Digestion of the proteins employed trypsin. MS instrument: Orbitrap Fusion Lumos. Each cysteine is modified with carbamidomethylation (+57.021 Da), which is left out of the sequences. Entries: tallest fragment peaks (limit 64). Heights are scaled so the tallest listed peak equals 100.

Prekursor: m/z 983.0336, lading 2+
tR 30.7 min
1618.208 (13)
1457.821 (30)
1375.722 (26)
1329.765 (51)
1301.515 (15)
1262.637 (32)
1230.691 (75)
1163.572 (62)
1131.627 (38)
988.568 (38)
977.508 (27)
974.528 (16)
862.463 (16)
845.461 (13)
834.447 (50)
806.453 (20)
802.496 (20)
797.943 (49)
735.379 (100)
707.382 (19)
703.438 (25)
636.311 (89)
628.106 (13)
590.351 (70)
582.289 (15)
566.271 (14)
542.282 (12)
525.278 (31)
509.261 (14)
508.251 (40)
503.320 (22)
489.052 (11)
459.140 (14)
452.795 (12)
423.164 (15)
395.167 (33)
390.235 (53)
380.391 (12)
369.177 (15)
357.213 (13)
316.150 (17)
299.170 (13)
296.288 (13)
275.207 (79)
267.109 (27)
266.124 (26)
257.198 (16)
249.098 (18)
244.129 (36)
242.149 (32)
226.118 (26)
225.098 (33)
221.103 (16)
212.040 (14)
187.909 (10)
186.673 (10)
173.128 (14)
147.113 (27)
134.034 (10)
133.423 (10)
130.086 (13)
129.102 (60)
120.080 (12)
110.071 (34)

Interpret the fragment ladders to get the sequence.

The precursor sits at m/z 983.0336 with charge 2+, so the neutral mass is 1964.053 Da.

y-ion series, C-terminus onward, starting at 19.018 (water plus a proton):
y1 147.113: +128.095 = K
y2 275.207: +128.094 = K
y3 390.235: +115.028 = D
y4 503.320: +113.085 = L/I
y5 590.351: +87.031 = S
y6 703.438: +113.087 = L/I
y7 802.496: +99.058 = V
y(n) 988.568: +186.072 = a gap that could be W, or A + D, or E + G
y(n) 1131.627: +143.059 = E(+14.02)
y(n) 1230.691: +99.064 = V
y(n) 1329.765: +99.074 = V
y(n) 1457.821: +128.056 = Q
Last y ion to MH+: 507.24 = a stretch of undetermined residues

Reading from the N-terminal end, the b series starts at a proton (1.007):
b2 242.149: +241.142 = a gap that could be L/I + Q
b4 508.251: +266.102 = a gap that could be E + H
b5 636.311: +128.060 = Q
b6 735.379: +99.068 = V
b7 834.447: +99.068 = V
b8 977.508: +143.061 = E(+14.02)
b(n) 1163.572: +186.064 = a gap that could be W, or A + D, or E + G
b(n) 1262.637: +99.065 = V
b(n) 1375.722: +113.085 = L/I

So far the sequence reads [241.142 Da][266.102 Da]QVVE[Methyl][186.064 Da]VLSLDKK, with masses in place of the unread parts. L = Leu or Ile.

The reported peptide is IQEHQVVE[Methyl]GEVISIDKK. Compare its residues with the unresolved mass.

IQ accounts for the 241.142 gap (calc. 241.143).
EH accounts for the 266.102 gap (calc. 266.102).
GE accounts for the 186.064 gap (calc. 186.064).
Peptide mass: 1964.058 Da (calculated).

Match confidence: 90%
Fragment assignments: 735.379 b6, 636.311 b5, 275.207 y2, 1230.691 y11, 590.351 y5, 1163.572 b10, 129.102 y1-H2O, 390.235 y3, 1329.765 y12, 834.447 b7, 797.943 y14++, 508.251 b4, 1131.627 y10, 988.568 y9, 244.129 DK internal, 110.071 imm. H, 395.167 QEH internal, 1262.637 b11, 242.149 b2, 1457.821 y13, 147.113 y1, 267.109 EH internal, 977.508 b8, 1375.722 b12, 266.124 HQ internal, 703.438 y6, 503.320 y4, 806.453 a7, 802.496 y7, 707.382 a6, 249.098 EH-H2O internal, 316.150 SID internal, 862.463 y15++, 974.528 precursor-NH3++, 257.198 y2-H2O, 582.289 b10++, 130.086 y1-NH3, 357.213 IDK internal